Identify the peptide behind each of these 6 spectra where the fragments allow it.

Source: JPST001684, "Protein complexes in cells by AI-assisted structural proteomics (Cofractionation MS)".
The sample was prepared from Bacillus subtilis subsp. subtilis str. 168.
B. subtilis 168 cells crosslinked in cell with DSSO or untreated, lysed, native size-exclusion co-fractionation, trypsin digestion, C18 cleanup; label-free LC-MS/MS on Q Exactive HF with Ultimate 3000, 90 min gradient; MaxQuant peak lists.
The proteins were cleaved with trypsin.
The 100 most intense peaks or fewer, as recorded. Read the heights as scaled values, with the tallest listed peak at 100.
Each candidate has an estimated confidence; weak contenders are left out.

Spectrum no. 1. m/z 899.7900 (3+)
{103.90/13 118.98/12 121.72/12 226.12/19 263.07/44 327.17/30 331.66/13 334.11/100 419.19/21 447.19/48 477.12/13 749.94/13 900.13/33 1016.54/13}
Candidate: DM[+15.9949]AILPQTPEAPSGLTVHELVSYGR 60%
Peak labels: 226.12 [int PQ]; 263.07 [b2]; 327.17 [int PQT]; 334.11 [b3]; 419.19 [a4]; 447.19 [b4]

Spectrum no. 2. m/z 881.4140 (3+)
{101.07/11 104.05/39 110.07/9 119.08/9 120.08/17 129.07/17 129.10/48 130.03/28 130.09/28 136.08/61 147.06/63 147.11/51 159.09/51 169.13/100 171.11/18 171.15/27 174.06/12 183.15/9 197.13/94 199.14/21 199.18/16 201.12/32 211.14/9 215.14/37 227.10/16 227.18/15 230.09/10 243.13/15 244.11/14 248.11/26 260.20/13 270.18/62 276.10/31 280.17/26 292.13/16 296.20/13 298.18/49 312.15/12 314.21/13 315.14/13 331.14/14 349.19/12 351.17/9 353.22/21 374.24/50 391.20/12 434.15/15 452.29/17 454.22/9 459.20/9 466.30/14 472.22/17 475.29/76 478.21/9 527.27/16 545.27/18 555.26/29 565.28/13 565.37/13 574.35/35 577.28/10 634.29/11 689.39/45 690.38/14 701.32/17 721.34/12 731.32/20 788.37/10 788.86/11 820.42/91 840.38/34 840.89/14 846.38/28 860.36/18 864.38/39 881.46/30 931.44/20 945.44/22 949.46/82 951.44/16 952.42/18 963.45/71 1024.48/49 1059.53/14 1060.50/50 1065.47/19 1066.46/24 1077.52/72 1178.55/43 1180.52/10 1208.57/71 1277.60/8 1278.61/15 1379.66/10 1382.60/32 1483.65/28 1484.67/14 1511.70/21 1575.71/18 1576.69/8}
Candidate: ELSGWQYVPVTC[+71.0371]MQEMDVTGGLK 90%
Peak labels: 101.07 [imm. Q]; 104.05 [imm. M]; 129.10 [y1-H2O]; 130.09 [y1-NH3]; 136.08 [imm. Y]; 147.11 [y1]; 159.09 [imm. W]; 169.13 [int VP-CO]; 171.11 [int GL]; 197.13 [int VP]; 201.12 [int LS]; 215.14 [a2]; 243.13 [b2]; 244.11 [int GW]; 248.11 [int TC[+71.0371]-CO]; 260.20 [y2]; 276.10 [int TC[+71.0371]]; 280.17 [int PVT-H2O]; 292.13 [int QY]; 296.20 [int VPV]; 298.18 [int PVT]; 312.15 [b3-H2O]; 331.14 [int SGW]; 374.24 [y4]; 391.20 [int QYV]; 434.15 [int C[+71.0371]MQ]; 459.20 [int SGWQ]; 472.22 [int PVTC[+71.0371]]; 475.29 [y5]; 478.21 [int WQY]; 555.26 [b5-H2O]; 574.35 [y6]; 689.39 [y7]; 701.32 [b6]; 731.32 [int PVTC[+71.0371]MQ]; 820.42 [y8]; 840.38 [y15++]; 840.89 [y15++ iso1]; 846.38 [b7-H2O]; 864.38 [b7]; 931.44 [y9-H2O]; 945.44 [b8-H2O]; 949.46 [y9]; 963.45 [b8]; 1059.53 [y10-H2O]; 1060.50 [b9]; 1077.52 [y10]; 1208.57 [y11]; 1382.60 [y12]; 1483.65 [y13]; 1484.67 [y13 iso1]

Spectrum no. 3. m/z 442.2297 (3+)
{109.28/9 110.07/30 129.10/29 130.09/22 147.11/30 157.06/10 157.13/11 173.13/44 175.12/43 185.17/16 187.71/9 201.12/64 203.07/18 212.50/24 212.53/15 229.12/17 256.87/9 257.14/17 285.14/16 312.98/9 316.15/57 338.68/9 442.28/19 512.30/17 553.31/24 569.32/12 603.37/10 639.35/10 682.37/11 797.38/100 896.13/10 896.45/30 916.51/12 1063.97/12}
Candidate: ISDLVDESYKR 99%
Peak labels: 173.13 [a2]; 175.12 [y1]; 201.12 [b2]; 203.07 [int SD]; 229.12 [int DL]; 316.15 [b3]; 553.31 [y4]; 797.38 [y6]; 896.45 [y7]

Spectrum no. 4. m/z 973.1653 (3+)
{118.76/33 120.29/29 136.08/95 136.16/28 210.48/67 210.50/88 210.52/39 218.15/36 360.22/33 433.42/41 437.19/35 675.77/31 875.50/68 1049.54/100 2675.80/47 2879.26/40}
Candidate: SYLAEFKPDAVIGTGGYVC[+71.0371]GPVVYAAAK 60%
Peak labels: 136.08 [imm. Y]; 360.22 [y4]; 437.19 [int YVC[+71.0371]]; 875.50 [y9]; 1049.54 [y10]

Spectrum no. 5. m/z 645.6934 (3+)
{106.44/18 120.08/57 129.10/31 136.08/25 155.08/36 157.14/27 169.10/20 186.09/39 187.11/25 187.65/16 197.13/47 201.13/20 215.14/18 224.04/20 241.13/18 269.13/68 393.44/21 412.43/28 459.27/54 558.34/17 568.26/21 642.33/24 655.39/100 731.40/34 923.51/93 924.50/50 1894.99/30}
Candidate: LAGQTIDVTLPGNPVAVGGR 60%
Peak labels: 157.14 [a2]; 269.13 [int PGN]; 459.27 [y5]; 558.34 [y6]; 655.39 [y7]; 923.51 [y10]

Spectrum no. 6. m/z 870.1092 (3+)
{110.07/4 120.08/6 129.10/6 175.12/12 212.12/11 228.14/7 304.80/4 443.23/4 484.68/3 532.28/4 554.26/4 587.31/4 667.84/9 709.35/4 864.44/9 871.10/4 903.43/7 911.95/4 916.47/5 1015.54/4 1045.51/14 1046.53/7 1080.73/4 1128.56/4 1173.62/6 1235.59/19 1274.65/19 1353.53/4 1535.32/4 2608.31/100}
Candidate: LRFDFSHFGQVTKEELEQIER 90%
Peak labels: 110.07 [imm. H]; 120.08 [imm. F]; 175.12 [y1]; 228.14 [int QV]; 443.23 [b7-H2O++]; 532.28 [b4]; 554.26 [b9++]; 587.31 [y9++]; 667.84 [b11++]; 709.35 [b12-H2O++]; 864.44 [parent-NH3+++]; 903.43 [b7]; 916.47 [y7]; 1045.51 [y8]; 1173.62 [y9]; 1235.59 [b10]; 1274.65 [y10]; 2608.31 [parent]